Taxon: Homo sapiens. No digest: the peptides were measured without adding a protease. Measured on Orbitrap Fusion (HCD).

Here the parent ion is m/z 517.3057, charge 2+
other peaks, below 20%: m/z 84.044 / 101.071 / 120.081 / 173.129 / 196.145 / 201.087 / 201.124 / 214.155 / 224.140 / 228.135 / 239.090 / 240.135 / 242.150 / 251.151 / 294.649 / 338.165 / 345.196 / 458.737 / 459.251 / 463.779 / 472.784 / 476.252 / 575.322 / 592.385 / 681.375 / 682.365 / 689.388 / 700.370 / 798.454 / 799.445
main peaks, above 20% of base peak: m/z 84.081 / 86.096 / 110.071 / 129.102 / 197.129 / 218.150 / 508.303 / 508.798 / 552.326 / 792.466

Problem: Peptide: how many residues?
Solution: The peptide has 9 residues.

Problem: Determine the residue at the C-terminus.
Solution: Alanine (A)

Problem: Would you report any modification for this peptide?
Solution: No, nothing to report.

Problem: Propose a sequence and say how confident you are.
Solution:
1. QLAEKFVKA 0.99

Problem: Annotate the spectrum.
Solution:
- immonium E-18, 84.044
- immonium K-17, 84.081
- immonium L/I, 86.096
- a1, 101.071
- immonium F, 120.081
- AE internal, 201.087
- y2-17, 201.124
- a2, 214.155
- y2, 218.150
- b2-18, 224.140
- b2, 242.150
- b8-18^2+, 463.779
- b8^2+, 472.784
- AEKF internal, 476.252
- prec-18^2+, 508.303
- prec-17^2+, 508.798
- y5, 592.385
- b6-17, 700.370
- y7, 792.466
- b7-18, 798.454
- b7-17, 799.445